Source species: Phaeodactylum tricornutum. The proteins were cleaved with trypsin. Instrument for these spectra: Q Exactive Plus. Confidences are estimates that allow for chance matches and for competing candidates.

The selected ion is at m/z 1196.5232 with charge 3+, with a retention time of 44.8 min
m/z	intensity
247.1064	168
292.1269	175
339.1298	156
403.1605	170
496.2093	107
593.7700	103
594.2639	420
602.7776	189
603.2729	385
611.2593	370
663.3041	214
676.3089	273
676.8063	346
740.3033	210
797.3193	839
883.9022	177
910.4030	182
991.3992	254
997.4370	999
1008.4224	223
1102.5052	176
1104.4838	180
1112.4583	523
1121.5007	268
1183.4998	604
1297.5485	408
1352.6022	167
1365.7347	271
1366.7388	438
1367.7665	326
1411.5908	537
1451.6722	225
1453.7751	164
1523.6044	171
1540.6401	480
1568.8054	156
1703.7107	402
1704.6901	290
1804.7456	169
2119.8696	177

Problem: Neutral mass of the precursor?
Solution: The neutral mass is 3586.548 Da, from (m/z − 1.00728) × 3.

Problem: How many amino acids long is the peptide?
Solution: A total of 31 residues.

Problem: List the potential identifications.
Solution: QYQAEHGGHITFVSNNTYENNADSLGEC[+57.0215]FER
Assignment confidence: 99%
Competing matches: none found

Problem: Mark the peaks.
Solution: y4 at 611.2593, y5 at 740.3033, y6 at 797.3193, y7 at 910.4030, y8 at 997.4370, y9 at 1112.4583, y10 at 1183.4998, y11 at 1297.5485, y12 at 1411.5908, y13 at 1540.6401, y14 at 1703.7107, y15 at 1804.7456, y18 at 2119.8696, b2 at 292.1269, b9 at 1008.4224, b10 at 1121.5007, y13-NH3 at 1523.6044, b3-NH3 at 403.1605, b9-NH3 at 991.3992, b9-NH3++ at 496.2093, b10-NH3 at 1104.4838, b11-H2O++ at 602.7776, b11-NH3++ at 603.2729, b12-NH3 at 1352.6022, b12-H2O++ at 676.3089, b12-NH3++ at 676.8063, b13-NH3 at 1451.6722, b16-NH3++ at 883.9022

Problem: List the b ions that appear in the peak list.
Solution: b2, b9 and b10.

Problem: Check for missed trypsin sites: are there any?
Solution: None were missed.

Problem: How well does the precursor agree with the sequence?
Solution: We calculate m/z 1196.5221, so the error is +0.9 ppm.

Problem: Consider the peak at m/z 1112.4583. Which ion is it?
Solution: It is y9 at m/z 1112.4583: the last 9 residues (DSLGECFER), charge 1+.